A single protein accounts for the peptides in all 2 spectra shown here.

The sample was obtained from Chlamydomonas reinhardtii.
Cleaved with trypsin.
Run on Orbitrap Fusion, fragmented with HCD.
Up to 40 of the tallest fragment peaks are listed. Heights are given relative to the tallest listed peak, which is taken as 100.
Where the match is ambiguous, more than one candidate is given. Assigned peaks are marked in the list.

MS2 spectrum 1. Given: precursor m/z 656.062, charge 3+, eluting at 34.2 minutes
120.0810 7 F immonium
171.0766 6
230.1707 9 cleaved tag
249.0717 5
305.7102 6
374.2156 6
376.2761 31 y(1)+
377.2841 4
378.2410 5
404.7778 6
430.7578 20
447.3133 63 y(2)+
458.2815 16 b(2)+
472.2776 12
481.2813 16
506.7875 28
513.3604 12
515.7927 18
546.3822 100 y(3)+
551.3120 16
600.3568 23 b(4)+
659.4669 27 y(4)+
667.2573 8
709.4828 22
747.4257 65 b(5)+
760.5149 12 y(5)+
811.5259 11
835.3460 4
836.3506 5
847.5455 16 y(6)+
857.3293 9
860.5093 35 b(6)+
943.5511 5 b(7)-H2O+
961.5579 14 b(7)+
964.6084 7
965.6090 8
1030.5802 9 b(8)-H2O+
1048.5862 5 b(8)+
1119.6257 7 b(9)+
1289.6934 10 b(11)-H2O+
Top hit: (tmt)-LN(deam)AAFLTSASTIVAK(tmt)
Certainty: 98%

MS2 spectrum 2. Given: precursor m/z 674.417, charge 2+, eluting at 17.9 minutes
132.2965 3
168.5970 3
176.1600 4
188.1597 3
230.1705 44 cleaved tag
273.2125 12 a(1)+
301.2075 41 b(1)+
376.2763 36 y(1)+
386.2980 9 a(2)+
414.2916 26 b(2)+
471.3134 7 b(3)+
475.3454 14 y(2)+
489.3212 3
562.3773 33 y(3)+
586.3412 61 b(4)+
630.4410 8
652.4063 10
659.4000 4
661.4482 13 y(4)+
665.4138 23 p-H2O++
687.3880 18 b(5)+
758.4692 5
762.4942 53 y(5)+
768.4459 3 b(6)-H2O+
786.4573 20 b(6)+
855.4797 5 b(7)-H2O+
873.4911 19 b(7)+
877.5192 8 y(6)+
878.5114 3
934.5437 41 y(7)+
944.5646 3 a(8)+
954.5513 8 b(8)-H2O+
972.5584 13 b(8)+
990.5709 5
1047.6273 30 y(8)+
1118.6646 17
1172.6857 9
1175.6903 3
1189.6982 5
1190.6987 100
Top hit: (tmt)-AIGDTVSVK(tmt)
Certainty: 99%

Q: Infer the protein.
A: Uncharacterized protein (CHLRE_18g750047v5, A0A2K3CNK7).